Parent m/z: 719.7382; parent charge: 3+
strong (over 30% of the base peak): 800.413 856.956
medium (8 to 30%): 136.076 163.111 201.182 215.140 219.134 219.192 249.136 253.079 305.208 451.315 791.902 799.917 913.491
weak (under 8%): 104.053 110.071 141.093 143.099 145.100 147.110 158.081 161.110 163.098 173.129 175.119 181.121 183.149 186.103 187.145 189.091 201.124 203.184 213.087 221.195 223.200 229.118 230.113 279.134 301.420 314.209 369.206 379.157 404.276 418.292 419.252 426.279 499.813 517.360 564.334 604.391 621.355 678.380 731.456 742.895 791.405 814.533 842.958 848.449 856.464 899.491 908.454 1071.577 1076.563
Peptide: [iTRAQ8plex]-NK[iTRAQ8plex]FENNEDLLLTV
Conf.: high
Molecular formula: C82[13C]14H157N23[15N]2O30 | Calculated monoisotopic mass: 2156.1939 Da | Bonds covered: 11 of 12 | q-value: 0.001 | Protein: Eukaryotic translation initiation factor 5A (C7M84_016357, M9WSX9) | Species: Penaeus vannamei
Interpreted peaks:
219.134,y2
419.252,b1
426.279,b2^2
499.813,b3^2
564.334,b4^2
621.355,b5^2
678.380,b6^2
742.895,b7^2
800.413,b8^2
856.956,b9^2
913.491,b10^2
201.124,y2-H2O
314.209,y3-H2O
791.405,b8-H2O^2
791.902,b8-NH3^2
848.449,b9-NH3^2
187.145,int. LT-CO
215.140,int. LT
229.118,int. DL
305.208,whole tag

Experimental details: Species: Penaeus vannamei. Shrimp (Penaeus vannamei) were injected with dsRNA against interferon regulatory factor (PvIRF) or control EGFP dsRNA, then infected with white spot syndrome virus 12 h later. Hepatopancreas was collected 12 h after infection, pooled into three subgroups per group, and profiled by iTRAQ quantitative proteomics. Recorded for this sample: material: hepatopancreas; treatment: white spot syndrome virus infection; time: 12 h post infection. The proteins underwent trypsin digestion. The measurements were made on Q Exactive HF.